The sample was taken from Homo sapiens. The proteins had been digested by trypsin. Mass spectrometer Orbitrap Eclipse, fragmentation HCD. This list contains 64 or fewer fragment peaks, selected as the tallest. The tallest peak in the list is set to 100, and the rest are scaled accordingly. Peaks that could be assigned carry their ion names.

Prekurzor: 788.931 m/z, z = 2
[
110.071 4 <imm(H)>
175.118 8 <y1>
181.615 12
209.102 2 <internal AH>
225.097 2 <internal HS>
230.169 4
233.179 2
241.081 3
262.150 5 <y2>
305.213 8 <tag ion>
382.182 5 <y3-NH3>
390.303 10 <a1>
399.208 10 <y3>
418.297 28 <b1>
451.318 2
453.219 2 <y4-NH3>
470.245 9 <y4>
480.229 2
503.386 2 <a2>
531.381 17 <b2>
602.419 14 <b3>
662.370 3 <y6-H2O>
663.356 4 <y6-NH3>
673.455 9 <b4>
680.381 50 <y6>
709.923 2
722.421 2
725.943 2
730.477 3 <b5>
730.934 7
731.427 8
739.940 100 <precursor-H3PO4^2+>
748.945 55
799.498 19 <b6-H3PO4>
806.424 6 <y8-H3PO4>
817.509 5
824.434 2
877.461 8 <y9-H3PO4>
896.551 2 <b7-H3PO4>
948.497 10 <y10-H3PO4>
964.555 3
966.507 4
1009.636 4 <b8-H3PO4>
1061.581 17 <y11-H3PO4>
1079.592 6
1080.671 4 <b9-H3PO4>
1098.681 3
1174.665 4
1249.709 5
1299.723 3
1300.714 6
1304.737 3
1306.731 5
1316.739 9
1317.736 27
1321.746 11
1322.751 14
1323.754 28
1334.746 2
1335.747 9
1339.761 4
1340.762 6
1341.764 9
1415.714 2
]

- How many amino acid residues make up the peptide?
  Peptide length = 12 residues.

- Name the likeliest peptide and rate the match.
    (tmtpro)-LLAAGS(ph)PLAHSR [very strong, 99%]